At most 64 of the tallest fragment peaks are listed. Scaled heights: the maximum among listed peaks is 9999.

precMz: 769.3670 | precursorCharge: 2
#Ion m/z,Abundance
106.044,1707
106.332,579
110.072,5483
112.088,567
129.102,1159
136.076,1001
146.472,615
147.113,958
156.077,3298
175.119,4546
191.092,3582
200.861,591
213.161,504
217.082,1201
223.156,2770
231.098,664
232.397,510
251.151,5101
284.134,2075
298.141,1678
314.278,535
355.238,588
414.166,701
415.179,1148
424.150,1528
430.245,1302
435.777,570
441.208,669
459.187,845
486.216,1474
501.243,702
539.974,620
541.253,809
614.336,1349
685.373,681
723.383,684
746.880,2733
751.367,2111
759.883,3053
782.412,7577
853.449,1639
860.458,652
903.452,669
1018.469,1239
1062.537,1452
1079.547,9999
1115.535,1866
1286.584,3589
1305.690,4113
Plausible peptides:
1. SEGNAPEAPAPSPGTR (secure, 99%)
Modified residues: none | Formula: C63H100N20O25 | Mass error: +1.7 ppm | Share of listed intensity explained: 35% | From protein: Transcriptional regulator, TetR family (SRIMR7_10155, A0ABY3YWX6) | Location: 2-17 | Protein's organism: Streptomyces rimosus | Neutral mass: 1536.719 Da | Stretches of unproven order: S1-E2, G3-A5, P6-E7, P11-S12, P13-T15
Peak identities: {"112.088": "immonium R-NH3", "175.119": "y(1)", "217.082": "b(2)", "298.141": "internal APE", "430.245": "y(4)", "459.187": "b(5)", "614.336": "y(6)", "685.373": "y(7)", "782.412": "y(8)", "853.449": "y(9)", "1062.537": "y(11)-NH3", "1079.547": "y(11)"}

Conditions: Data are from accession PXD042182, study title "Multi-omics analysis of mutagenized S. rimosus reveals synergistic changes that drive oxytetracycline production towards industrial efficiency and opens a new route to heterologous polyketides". Derived from Streptomyces rimosus subsp. rimosus. Experimental condition: material: cells. Enzymatic digestion was performed using trypsin. The peptides were measured on Q Exactive HF. Processing: isotope clusters collapsed and converted to charge 1; other peaks left as measured.